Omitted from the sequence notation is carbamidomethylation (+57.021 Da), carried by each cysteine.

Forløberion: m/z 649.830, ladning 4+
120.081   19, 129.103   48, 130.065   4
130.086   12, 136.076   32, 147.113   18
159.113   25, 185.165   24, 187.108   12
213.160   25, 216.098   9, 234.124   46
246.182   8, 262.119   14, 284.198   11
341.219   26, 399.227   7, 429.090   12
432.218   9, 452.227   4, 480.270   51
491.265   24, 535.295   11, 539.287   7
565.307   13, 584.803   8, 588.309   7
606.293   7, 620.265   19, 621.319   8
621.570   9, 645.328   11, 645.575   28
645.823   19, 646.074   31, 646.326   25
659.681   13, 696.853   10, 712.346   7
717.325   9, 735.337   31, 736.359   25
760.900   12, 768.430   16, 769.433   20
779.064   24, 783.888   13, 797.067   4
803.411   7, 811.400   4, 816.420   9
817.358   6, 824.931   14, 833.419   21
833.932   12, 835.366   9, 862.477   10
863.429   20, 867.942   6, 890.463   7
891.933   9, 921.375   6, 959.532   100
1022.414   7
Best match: NFKDDQSIQKSVETIKEDMNVK (prob. 0.99)
Mods: none | Chemical formula: C110H182N30O40S | Calculated mass: 2595.2850 Da | Observed mass: 2595.291 Da
Explained peaks:
120.081   19 (F immonium), 129.103   48 (y1-H2O), 130.065   4 (?)
130.086   12 (y1-NH3), 136.076   32 (?), 147.113   18 (y1)
159.113   25 (SV-CO internal), 185.165   24 (?), 187.108   12 (SV internal)
213.160   25 (?), 216.098   9 (QS internal), 234.124   46 (a2)
246.182   8 (y2), 262.119   14 (b2), 284.198   11 (?)
341.219   26 (?), 399.227   7 (?), 429.090   12 (?)
432.218   9 (y7 2+), 452.227   4 (?), 480.270   51 (?)
491.265   24 (y4), 535.295   11 (?), 539.287   7 (y9 2+)
565.307   13 (?), 584.803   8 (?), 588.309   7 (?)
606.293   7 (y5), 620.265   19 (b5), 621.319   8 (b16 3+)
621.570   9 (?), 645.328   11 (p-H2O 4+), 645.575   28 (p-NH3 4+)
645.823   19 (p-NH3 4+ 13C), 646.074   31 (p-NH3 4+ 13C2), 646.326   25 (b11 2+)
659.681   13 (y17 3+), 696.853   10 (y12 2+), 712.346   7 (?)
717.325   9 (y6-H2O), 735.337   31 (y6), 736.359   25 (y19 3+)
760.900   12 (y13 2+), 768.430   16 (?), 769.433   20 (?)
779.064   24 (y20 3+), 783.888   13 (?), 797.067   4 (?)
803.411   7 (?), 811.400   4 (?), 816.420   9 (y14-NH3 2+)
817.358   6 (b7-H2O), 824.931   14 (y14 2+), 833.419   21 (?)
833.932   12 (?), 835.366   9 (b7), 862.477   10 (?)
863.429   20 (y7), 867.942   6 (?), 890.463   7 (?)
891.933   9 (?), 921.375   6 (?), 959.532   100 (?)
1022.414   7 (?)

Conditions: Sample: Homo sapiens. The proteins underwent trypsin digestion. The data were collected using HCD fragmentation.